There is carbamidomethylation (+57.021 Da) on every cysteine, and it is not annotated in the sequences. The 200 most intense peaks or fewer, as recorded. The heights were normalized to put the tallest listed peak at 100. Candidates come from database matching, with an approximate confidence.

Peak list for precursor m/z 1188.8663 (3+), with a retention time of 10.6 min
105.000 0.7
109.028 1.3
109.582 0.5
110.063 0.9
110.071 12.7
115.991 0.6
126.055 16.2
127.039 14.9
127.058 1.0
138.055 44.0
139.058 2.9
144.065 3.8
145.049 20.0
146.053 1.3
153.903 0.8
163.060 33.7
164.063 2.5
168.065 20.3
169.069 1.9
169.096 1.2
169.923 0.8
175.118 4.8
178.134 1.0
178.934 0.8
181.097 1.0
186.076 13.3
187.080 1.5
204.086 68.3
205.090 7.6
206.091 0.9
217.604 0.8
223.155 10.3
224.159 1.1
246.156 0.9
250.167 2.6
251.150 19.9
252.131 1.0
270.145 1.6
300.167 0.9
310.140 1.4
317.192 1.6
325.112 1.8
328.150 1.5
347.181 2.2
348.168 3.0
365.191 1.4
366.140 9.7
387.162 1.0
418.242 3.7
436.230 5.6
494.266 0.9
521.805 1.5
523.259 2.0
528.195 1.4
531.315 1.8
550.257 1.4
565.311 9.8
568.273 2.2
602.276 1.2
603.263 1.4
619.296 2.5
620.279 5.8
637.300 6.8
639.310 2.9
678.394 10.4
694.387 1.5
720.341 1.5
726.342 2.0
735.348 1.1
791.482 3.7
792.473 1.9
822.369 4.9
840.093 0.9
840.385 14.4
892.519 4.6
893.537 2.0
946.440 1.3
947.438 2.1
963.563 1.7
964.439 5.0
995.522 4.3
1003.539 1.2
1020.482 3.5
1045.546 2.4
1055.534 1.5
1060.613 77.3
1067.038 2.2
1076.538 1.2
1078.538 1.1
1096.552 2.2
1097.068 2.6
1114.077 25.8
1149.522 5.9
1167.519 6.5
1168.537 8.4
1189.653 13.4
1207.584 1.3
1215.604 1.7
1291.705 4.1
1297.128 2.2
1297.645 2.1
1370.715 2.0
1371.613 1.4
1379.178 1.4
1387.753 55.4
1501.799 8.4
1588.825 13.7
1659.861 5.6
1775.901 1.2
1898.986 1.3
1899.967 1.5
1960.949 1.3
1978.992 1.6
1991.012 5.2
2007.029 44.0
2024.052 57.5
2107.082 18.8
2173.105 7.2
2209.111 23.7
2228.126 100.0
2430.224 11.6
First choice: HLN[Glycan:HexNAc2Hex7]ASNPTEPATIIFTAAR
How sure: 0.90
Not ruled out: none found
Modifications: an N-glycan of composition HexNAc2Hex7 on N3 | Molecular formula: C147H238N28O73 | Bonds covered: 14 of 18 | Neutral mass: 3563.577 Da | Order not fixed by the main ion series: H1-L2, P7-E9
Assigned peaks:
- 110.071: imm(H)
- 138.055: HexNAc fragment
- 139.058: HexNAc fragment 13C
- 144.065: HexNAc fragment
- 168.065: HexNAc-2H2O
- 169.069: HexNAc-2H2O 13C
- 169.096: PA internal
- 175.118: y_1
- 186.076: HexNAc-H2O
- 187.080: HexNAc-H2O 13C
- 204.086: HexNAc
- 205.090: HexNAc 13C
- 206.091: HexNAc 13C2
- 223.155: a_2
- 224.159: a_2 13C
- 251.150: b_2
- 270.145: PAT internal
- 310.140: PTE-H2O internal
- 317.192: y_3
- 328.150: PTE internal
- 347.181: b_3-H2O
- 348.168: b_3-NH3
- 365.191: b_3
- 366.140: HexHexNAc
- 387.162: NASN internal
- 418.242: y_4
- 436.230: b_4
- 521.805: y_10-H2O(2+)
- 523.259: b_5
- 528.195: Hex2HexNAc
- 565.311: y_5
- 619.296: b_6-H2O
- 620.279: b_6-NH3
- 637.300: b_6
- 678.394: y_6
- 694.387: y_13(2+)
- 791.482: y_7
- 892.519: y_8
- 946.440: b_9-H2O
- 947.438: b_9-NH3
- 963.563: y_9
- 964.439: b_9
- 1060.613: y_10
- 1114.077: Y1(2+)
- 1215.604: Y2(2+)
- 1370.715: y_13-NH3
- 1387.753: y_13
- 1501.799: y_14
- 1588.825: y_15
- 1659.861: y_16
- 2024.052: Y0
- 2430.224: Y2

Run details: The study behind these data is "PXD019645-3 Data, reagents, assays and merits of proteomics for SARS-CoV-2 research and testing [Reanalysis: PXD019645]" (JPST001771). Conditions of this sample: material: cells. Digestion protease: trypsin. The spectra were recorded on Orbitrap Fusion Lumos.